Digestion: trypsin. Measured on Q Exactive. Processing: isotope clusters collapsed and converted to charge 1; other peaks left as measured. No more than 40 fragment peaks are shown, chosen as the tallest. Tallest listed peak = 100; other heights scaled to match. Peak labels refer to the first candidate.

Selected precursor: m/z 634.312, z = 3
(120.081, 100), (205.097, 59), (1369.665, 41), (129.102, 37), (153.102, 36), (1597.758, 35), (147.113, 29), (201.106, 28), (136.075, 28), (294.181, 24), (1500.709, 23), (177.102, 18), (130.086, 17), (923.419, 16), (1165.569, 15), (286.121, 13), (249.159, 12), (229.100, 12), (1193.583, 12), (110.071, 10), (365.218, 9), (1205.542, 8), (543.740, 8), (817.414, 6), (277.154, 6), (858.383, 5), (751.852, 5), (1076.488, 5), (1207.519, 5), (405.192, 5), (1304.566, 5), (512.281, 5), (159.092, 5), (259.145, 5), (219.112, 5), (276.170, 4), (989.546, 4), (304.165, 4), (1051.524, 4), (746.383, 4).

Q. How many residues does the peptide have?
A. A total of 18 residues.

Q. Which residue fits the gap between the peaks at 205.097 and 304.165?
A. The step is 99.068; valine (V) has residue mass 99.068 and matches it.

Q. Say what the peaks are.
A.
147.11 → y1
294.18 → y2
365.22 → y3
512.28 → y4
746.38 → y6
817.41 → y7
1051.52 → y9
1165.57 → y11
1369.67 → y13
1500.71 → y14
1597.76 → y15
205.10 → b2
304.17 → b3
129.10 → y1-H2O
130.09 → y1-NH3
277.15 → y2-NH3
177.10 → a2
276.17 → a3
201.11 → int PM-CO
219.11 → int FA
229.10 → int PM
286.12 → int PMG
110.07 → imm. H
120.08 → imm. F
136.08 → imm. Y

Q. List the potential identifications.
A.
1. FGVPMGFGGPHAAYFAFK [99%]

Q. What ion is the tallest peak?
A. The ion imm. F gives the peak at m/z 120.081; it corresponds to the immonium ion of phenylalanine.

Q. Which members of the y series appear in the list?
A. y1, y2, y3, y4, y6, y7, y9, y11, y13, y14 and y15.

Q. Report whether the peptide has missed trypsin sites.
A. Zero.

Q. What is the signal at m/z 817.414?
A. m/z 817.414 = y7; the last 7 residues (AAYFAFK), charge 1+.